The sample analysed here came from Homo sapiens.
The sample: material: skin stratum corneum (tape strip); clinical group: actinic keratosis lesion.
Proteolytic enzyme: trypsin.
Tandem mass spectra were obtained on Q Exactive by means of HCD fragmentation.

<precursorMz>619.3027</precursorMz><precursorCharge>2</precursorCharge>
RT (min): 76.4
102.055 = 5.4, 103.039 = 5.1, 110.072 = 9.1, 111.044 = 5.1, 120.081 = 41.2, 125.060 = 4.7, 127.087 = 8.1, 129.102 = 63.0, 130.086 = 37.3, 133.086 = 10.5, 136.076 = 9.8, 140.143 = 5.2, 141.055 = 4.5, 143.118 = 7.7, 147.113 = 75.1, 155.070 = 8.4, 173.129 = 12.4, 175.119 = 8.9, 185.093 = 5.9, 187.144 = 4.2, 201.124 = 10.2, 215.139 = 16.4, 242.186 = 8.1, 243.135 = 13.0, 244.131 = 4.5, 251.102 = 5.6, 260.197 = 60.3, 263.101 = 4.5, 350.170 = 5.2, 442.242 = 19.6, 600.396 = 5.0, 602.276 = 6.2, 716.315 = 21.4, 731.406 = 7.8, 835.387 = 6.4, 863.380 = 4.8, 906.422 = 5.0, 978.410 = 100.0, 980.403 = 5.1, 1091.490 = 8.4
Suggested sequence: (cam)-RLDC(cam)NFDIK - 60%; alternatively RLD(cam)C(cam)NFDIK - 5%
Too few site-determining ions to place the modification firmly.
Measured neutral mass: 1236.591 Da
Annotated peaks, assuming the first: {"120.081": "imm(F)", "129.102": "y1-H2O", "130.086": "y1-NH3", "147.113": "y1", "242.186": "y2-H2O", "260.197": "y2", "263.101": "internal FD", "442.242": "b3", "602.276": "b4", "716.315": "b5", "835.387": "a6", "863.380": "b6", "978.410": "b7", "1091.490": "b8"}